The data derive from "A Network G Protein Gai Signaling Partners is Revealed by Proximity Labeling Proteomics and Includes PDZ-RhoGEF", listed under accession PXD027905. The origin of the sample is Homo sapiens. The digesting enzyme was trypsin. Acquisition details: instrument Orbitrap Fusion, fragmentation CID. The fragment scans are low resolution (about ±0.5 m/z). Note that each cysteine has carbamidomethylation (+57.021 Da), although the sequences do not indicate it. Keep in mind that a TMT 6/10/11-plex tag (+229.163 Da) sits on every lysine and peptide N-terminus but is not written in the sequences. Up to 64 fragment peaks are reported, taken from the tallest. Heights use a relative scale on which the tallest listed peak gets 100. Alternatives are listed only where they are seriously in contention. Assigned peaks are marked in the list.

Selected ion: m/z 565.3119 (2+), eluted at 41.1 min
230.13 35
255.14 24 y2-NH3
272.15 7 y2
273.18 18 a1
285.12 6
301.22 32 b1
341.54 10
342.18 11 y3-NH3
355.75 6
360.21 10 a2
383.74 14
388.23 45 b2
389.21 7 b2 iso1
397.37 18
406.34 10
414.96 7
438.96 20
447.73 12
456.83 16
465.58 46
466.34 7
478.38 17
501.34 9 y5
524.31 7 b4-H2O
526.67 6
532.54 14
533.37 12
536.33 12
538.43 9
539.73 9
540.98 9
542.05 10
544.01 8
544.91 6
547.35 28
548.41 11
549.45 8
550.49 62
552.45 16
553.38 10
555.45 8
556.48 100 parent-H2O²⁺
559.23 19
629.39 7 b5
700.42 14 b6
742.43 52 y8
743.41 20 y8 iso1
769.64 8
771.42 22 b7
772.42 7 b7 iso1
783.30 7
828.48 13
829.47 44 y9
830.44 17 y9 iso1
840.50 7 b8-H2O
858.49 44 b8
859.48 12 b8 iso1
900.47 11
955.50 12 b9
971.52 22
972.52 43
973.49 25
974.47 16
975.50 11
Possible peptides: {"ASPGSAASPR": "99%"}
Theoretical neutral mass: 1128.6090 Da | Precursor mass error: +0.2 ppm | Backbone bonds with an ion: 7 of 9 | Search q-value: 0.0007 | Species: Homo sapiens | Order taken from the database: P3-S5